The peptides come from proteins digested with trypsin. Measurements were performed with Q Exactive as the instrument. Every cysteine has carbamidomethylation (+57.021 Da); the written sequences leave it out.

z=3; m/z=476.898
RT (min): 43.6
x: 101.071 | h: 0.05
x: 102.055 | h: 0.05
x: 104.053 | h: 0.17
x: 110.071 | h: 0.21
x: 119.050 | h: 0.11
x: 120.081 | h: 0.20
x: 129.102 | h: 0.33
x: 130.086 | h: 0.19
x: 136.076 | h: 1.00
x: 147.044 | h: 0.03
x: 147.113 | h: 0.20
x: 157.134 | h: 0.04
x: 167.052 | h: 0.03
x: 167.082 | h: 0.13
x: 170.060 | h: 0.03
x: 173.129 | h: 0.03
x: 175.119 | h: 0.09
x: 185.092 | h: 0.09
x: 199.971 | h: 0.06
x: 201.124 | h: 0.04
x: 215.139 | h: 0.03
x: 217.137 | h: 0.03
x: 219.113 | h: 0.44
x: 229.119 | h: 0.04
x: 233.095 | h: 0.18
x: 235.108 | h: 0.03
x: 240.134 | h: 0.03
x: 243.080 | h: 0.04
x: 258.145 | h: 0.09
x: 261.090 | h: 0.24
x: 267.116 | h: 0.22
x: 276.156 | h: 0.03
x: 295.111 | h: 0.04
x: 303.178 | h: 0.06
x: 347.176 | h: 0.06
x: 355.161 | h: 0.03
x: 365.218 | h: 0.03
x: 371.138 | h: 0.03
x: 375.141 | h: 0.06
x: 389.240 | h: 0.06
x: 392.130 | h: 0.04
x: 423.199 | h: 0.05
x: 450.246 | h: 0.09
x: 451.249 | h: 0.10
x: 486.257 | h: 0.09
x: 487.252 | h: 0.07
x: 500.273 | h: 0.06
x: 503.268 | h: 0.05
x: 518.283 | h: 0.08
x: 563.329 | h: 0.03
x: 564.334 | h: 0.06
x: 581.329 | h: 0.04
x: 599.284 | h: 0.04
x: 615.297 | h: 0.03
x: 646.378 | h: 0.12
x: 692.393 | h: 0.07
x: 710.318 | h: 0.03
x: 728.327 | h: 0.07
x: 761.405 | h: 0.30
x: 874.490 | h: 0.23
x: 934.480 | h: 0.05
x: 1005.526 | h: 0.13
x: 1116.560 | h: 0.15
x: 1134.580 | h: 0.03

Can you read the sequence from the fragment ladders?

With a charge of 3+, the precursor at m/z 476.898 amounts to 1427.672 Da as a neutral molecule.

From the C-terminus, the y series, with water plus one proton (19.018) as its origin:
y1 147.113: +128.095 = K
y2 276.156: +129.043 = E
y3 389.240: +113.084 = L/I
y4 518.283: +129.043 = E
y5 646.378: +128.095 = K
y6 761.405: +115.027 = D
y7 874.490: +113.085 = L/I
y8 1005.526: +131.036 = M
y9 1134.580: +129.054 = E
Subtracting the last y ion from MH+: 294.10 = possibly F + M(+15.99), or M + Y (order not shown)

Putting the steps together: {294.10}EMLDKELEK. This is not a full sequence. Each L may be isoleucine.

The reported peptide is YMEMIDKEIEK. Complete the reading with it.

The gap of 294.10 is YM, calculated 294.104.
Peptide mass: 1427.668 Da (calculated).

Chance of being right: 99%
Peak labels: [(102.055, "immonium E"), (104.053, "immonium M"), (129.102, "y(1)-18"), (130.086, "y(1)-17"), (136.076, "immonium Y"), (147.113, "y(1)"), (201.124, "ID-28 internal"), (229.119, "ID internal"), (233.095, "ME-28 internal"), (243.080, "ME-18 internal"), (258.145, "y(2)-18"), (261.090, "ME internal"), (267.116, "a(2)"), (276.156, "y(2)"), (295.111, "b(2)"), (389.240, "y(3)"), (392.130, "MEM internal"), (486.257, "IDKE internal"), (500.273, "y(4)-18"), (503.268, "y(8)(2+)"), (518.283, "y(4)"), (646.378, "y(5)"), (761.405, "y(6)"), (874.490, "y(7)"), (1005.526, "y(8)"), (1116.560, "y(9)-18"), (1134.580, "y(9)")]